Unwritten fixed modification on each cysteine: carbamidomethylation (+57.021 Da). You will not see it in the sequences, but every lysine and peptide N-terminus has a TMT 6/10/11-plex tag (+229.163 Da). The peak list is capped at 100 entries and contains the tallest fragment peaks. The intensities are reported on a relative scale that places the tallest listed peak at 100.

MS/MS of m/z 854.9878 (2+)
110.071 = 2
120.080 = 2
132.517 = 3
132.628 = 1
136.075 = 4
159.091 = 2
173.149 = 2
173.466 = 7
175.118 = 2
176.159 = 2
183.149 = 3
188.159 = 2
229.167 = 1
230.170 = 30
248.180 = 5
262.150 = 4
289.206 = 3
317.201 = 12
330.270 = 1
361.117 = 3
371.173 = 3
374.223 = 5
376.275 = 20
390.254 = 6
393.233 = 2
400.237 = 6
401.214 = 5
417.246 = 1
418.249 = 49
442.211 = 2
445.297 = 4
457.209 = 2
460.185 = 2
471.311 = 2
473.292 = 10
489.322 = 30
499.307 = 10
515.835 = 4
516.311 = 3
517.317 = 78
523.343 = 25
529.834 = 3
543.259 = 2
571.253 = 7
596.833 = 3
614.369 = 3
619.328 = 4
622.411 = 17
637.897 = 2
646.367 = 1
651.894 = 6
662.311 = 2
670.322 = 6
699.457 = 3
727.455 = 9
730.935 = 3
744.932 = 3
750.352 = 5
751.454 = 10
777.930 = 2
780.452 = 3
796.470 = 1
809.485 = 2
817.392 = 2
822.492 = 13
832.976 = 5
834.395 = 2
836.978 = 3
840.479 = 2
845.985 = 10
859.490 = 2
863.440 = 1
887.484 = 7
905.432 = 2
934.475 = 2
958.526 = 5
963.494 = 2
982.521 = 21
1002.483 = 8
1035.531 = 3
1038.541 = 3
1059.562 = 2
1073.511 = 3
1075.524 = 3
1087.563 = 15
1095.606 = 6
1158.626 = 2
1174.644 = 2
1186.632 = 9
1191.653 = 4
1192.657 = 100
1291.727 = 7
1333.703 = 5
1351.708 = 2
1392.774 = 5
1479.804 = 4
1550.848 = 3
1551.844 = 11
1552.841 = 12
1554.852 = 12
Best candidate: STVPICAEVFK (0.99)
Modified residues: only the fixed ones | Molecular formula: C72[13C]8H131N15[15N]2O21S | Monoisotopic mass: 1707.9635 Da | Mass error: -1.4 ppm | Matched intensity: 73% | Bonds covered: 10 of 10 | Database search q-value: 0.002 | Protein's organism: Chaetomium thermophilum | Termini: one end was not made by the enzyme
Ion assignments:
mz,ion
120.080,imm(F)
230.170,cleaved tag
289.206,a1
317.201,b1
361.117,internal CAE
371.173,internal PIC
376.275,y1
390.254,a2
400.237,b2-H2O
418.249,b2
442.211,internal PICA
460.185,internal CAEV
489.322,a3
499.307,b3-H2O
517.317,b3
523.343,y2
571.253,internal PICAE
596.833,y8++
614.369,b4
622.411,y3
646.367,y9++
670.322,internal PICAEV
699.457,a5
727.455,b5
751.454,y4
822.492,y5
845.985,precursor-H2O++
859.490,a6
887.484,b6
958.526,b7
982.521,y6
1059.562,a8
1087.563,b8
1095.606,y7
1174.644,y8-H2O
1186.632,b9
1192.657,y8
1291.727,y9
1333.703,b10
1392.774,y10

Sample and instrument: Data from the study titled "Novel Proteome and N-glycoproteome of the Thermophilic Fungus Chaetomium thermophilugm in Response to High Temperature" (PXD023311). The sample derives from Thermochaetoides thermophila. The study asks how the thermophilic fungus Chaetomium thermophilum adapts to high temperature. Mycelia grown for 3 days at the minimum, optimum and maximum growth temperatures (30, 50 and 55 °C) were compared by TMT-labelled quantitative proteomics and HILIC-enriched N-glycoproteomics. Enzymatic digestion was performed using trypsin. The spectra come from Q Exactive Plus, and fragmentation was by HCD.